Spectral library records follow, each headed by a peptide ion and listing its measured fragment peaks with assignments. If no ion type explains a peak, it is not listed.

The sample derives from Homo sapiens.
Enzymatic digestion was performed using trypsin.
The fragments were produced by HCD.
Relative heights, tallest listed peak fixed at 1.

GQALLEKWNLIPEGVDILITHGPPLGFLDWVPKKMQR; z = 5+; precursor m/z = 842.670
1281.214 <0.07> y22++
1266.724 <0.15> b11
1187.640 <0.07> y9
1167.151 <0.06> y20++
1153.638 <0.35> b10
1110.616 <0.08> y19++
1072.609 <0.07> y8
1054.568 <0.20> y18++ isotope
1054.068 <0.12> y18++
1040.555 <0.14> b9
1003.547 <0.11> y17++
981.877 <1.00> y26+++
935.016 <0.24> y16++
926.508 <0.05> b8
906.506 <0.31> y15++
854.474 <0.05> y22+++
816.134 <0.04> y21+++
787.462 <0.48> y6
612.334 <0.08> b6
611.305 <0.05> int PEGVDI
577.322 <0.21> b10++
568.812 <0.09> b10-NH3++
542.309 <0.09> int KWNL
536.809 <0.09> y8++
520.781 <0.07> b9++
498.220 <0.14> int PEGVD
483.295 <0.05> b5
394.234 <0.12> y6++
383.194 <0.10> int PEGV
370.209 <0.07> b4
284.125 <0.07> int PEG
257.124 <0.12> b3
227.103 <0.10> int PE
199.108 <0.08> int PE-CO
186.088 <0.12> b2
169.061 <0.04> b2-NH3
159.092 <0.11> Imm-W
Confidence in the match: 0.99

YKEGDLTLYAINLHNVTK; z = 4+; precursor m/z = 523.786
1009.573 <0.30> y9
938.541 <0.37> y8
920.482 <0.10> b8
825.459 <1.00> y7
807.395 <0.33> b7
789.382 <0.45> b7-H2O
711.411 <0.41> y6
706.341 <0.32> b6
643.867 <0.12> y11++ isotope
643.365 <0.10> y11++
598.331 <0.71> y5
593.255 <0.36> b5
586.826 <0.94> y10++
578.309 <0.33> y10-NH3++
505.294 <0.96> y9++
469.774 <0.57> y8++
461.270 <0.41> y4
413.232 <0.22> y7++
351.177 <0.12> int HNV
348.191 <0.21> int LYA
299.172 <0.20> int AIN
277.155 <0.25> int LY
249.160 <0.56> int LY-CO
248.161 <0.22> y2
235.108 <0.48> int YA
215.139 <0.12> int LT
207.113 <0.42> int YA-CO
201.124 <0.33> int VT
187.144 <0.39> int LT-CO
185.128 <0.21> int AI
157.134 <0.34> int AI-CO
147.113 <0.28> y1
Confidence in the match: 0.90

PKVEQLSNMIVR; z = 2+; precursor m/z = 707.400
1316.735 <0.05> y11
1239.678 <0.03> b11
1188.647 <1.00> y10
1171.624 <0.04> y10-NH3
1170.627 <0.02> y10-H2O
1140.619 <0.04> b10
1089.577 <0.85> y9
1072.555 <0.06> y9-NH3
1071.568 <0.06> y9-H2O
1027.527 <0.03> b9
960.533 <0.46> y8
943.510 <0.07> y8-NH3
942.516 <0.02> y8-H2O
896.490 <0.02> b8
832.475 <0.35> y7
782.448 <0.02> b7
719.390 <0.47> y6
698.891 <0.15> p-NH3++
698.400 <0.04> p-H2O++
695.412 <0.09> b6
678.391 <0.02> b6-NH3
667.414 <0.04> a6
658.874 <0.38> y11++
632.357 <0.09> y5
582.328 <0.05> b5
565.303 <0.03> b5-NH3
564.316 <0.02> b5-H2O
518.314 <0.06> y4
454.268 <0.10> b4
446.210 <0.02> int LSNM
436.258 <0.03> b4-H2O
426.275 <0.03> a4
387.273 <0.07> y3
357.217 <0.03> int KVE
357.178 <0.05> int VEQ
339.205 <0.01> b6-H2O++
325.225 <0.45> b3
307.214 <0.08> b3-H2O
274.188 <0.07> y2
258.110 <0.02> int EQ
257.163 <0.03> y2-NH3
229.119 <0.03> int VE
226.156 <0.61> b2
209.129 <0.02> b2-NH3
201.125 <0.01> int LS
175.120 <0.15> y1
Confidence in the match: 0.99

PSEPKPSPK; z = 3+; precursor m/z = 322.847
653.401 <0.22> y6
635.389 <0.02> y6-H2O
556.344 <0.02> y5
428.253 <0.44> y4
411.189 <0.03> b4
410.242 <0.39> y4-H2O
331.199 <0.10> y3
327.201 <0.02> y6++
314.136 <0.16> b3
313.190 <0.05> y3-H2O
296.125 <0.33> b3-H2O
244.166 <0.56> y2
227.103 <0.10> int EP
226.156 <0.44> y2-H2O
217.083 <0.09> int SE
214.631 <0.02> y4++
209.093 <0.02> int EP-H2O
199.072 <0.05> int SE-H2O
189.088 <0.13> int SE-CO
185.093 <0.23> b2
167.082 <0.26> b2-H2O
157.098 <0.12> a2
147.113 <0.12> y1
130.087 <0.09> y1-NH3
129.103 <1.00> y1-H2O
Confidence in the match: 0.99